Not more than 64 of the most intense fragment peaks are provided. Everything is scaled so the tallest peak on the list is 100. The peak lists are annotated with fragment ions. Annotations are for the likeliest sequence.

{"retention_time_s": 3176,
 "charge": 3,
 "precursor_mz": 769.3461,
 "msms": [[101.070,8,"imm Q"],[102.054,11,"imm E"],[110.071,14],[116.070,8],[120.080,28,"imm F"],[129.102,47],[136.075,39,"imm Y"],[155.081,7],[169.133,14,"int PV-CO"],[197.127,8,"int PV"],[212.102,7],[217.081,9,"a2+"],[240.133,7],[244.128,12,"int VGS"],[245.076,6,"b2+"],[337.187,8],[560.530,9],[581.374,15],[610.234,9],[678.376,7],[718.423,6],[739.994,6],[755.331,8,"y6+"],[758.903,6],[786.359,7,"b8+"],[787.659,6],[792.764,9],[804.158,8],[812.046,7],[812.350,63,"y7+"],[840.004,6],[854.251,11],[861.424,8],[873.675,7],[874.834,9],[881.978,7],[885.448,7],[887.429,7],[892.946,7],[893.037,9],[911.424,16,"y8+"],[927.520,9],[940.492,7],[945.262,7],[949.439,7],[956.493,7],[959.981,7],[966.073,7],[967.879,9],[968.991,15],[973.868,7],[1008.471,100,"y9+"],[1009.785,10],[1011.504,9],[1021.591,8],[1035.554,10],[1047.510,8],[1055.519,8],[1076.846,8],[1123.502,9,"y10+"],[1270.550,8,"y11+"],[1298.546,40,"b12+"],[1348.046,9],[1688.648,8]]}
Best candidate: DEEGKGAVYSFDPVGSYQRDS [0.90]
Mods: none; Molecular formula: C99H144N26O38; Calculated monoisotopic mass: 2305.0135 Da; Precursor mass error: +1.3 ppm; Matched intensity: 48%; Protein's organism: Bos taurus; Order not fixed by the main ion series: D1-E2, E3-V8, Y9-S10, S16-S21

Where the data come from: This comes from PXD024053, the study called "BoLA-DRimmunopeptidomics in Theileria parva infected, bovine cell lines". This one is from Bos taurus. The analysis was done without digesting the sample with a protease.